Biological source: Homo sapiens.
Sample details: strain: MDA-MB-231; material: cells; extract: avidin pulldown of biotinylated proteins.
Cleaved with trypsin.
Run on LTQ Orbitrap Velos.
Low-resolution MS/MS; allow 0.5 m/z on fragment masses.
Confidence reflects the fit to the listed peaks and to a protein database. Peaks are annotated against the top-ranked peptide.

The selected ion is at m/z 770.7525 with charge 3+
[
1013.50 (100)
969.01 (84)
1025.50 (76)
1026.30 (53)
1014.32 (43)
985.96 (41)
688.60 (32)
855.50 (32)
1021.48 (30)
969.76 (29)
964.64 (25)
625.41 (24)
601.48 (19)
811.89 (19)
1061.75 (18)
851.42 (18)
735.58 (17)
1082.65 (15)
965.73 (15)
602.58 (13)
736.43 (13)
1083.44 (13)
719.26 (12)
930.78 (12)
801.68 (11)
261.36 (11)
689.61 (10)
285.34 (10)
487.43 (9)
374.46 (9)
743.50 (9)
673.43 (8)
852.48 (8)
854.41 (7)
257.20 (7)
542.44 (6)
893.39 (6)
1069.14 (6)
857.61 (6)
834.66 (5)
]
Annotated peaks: 261.36 y2 +NK | 374.46 y3 +L | 487.43 y4 +L | 601.48 y5 +N | 688.60 y6 +S | 801.68 y7 +I | 930.78 y8 +E | 1061.75 y9 +M | 673.43 y12(2+) +GNI | 851.42 y15(2+) +EII | 985.96 y18(2+) +GP[+15.9949]V | 1021.48 y19(2+) +A | 625.41 b12(2+) | 855.50 b16(2+) | 969.01 b18(2+) +NL | 1025.50 b19(2+) +L | 1082.65 b20(2+) +N | 834.66 b8-H2O | 689.61 y6 iso1
Proposed peptide: [+42.0106]-NLAGP[+15.9949]VEIIGNIMEISNLLNK
Conf.: uncertain
Observed mass: 2309.236 Da